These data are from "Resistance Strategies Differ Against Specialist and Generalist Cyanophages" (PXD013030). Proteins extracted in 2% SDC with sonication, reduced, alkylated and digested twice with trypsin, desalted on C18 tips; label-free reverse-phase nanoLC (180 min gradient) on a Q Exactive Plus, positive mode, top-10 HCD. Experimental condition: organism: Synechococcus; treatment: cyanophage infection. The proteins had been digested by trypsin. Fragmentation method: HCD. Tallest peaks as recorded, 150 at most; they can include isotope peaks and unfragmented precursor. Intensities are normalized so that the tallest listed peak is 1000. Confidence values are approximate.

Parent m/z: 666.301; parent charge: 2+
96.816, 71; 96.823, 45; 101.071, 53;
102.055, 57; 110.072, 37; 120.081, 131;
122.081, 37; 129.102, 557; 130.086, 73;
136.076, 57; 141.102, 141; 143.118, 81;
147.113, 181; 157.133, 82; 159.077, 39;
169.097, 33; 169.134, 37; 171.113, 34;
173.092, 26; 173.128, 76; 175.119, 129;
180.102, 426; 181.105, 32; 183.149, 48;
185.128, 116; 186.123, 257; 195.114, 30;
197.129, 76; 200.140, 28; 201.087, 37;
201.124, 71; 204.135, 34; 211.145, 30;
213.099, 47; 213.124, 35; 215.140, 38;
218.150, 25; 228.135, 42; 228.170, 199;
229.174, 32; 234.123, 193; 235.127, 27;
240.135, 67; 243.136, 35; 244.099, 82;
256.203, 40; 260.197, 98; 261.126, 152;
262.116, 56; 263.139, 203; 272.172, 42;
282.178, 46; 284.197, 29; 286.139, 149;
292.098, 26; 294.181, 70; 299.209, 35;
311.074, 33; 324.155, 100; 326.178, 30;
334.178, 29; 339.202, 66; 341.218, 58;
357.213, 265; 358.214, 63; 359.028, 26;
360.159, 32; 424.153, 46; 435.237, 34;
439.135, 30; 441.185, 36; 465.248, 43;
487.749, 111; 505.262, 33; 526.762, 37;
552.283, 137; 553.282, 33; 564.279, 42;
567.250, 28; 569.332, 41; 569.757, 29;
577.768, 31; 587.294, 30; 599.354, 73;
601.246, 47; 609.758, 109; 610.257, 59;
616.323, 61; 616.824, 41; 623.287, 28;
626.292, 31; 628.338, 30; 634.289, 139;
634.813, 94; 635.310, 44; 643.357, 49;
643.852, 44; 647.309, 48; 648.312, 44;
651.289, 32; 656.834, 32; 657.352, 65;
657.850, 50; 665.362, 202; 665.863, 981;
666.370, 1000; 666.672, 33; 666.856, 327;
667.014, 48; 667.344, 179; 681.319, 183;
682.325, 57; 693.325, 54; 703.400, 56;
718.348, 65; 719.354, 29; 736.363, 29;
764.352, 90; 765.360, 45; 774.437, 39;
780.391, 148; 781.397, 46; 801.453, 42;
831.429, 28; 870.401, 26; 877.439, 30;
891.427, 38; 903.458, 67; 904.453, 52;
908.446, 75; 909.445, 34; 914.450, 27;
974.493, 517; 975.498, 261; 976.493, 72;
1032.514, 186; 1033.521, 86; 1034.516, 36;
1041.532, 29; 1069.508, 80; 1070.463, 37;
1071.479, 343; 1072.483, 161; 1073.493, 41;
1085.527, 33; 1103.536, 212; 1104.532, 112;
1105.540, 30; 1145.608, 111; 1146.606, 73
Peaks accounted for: 147.113 is y1, 294.181 is y2, 465.248 is y4, 552.283 is y5, 681.319 is y6, 780.391 is y7, 908.446 is y8, 1071.479 is y9, 609.758 is y10^2, 261.126 is b2, 424.153 is b3, 651.289 is b5, 129.102 is y1-H2O, 130.086 is y1-NH3, 891.427 is y8-NH3, 601.246 is y10-NH3^2, 197.129 is b2-CH4SO, 360.159 is b3-CH4SO, 623.287 is a5, 101.071 is immonium Q, 102.055 is immonium E, 120.081 is immonium F, 553.282 is y5 iso1, 610.257 is y10^2 iso1, 682.325 is y6 iso1, 781.397 is y7 iso1, 909.445 is y8 iso1, 1072.483 is y9 iso1, 1073.493 is y9 iso2
Rank 1: LM[+15.9949]M[+31.9898]QVESGNFK (fairly high)
Chemical formula: C55H90N14O20S2
Calculated monoisotopic mass: 1330.5897 Da
Share of listed intensity explained: 22%
Backbone bonds with an ion: 9 of 10
Measured neutral mass: 1330.587 Da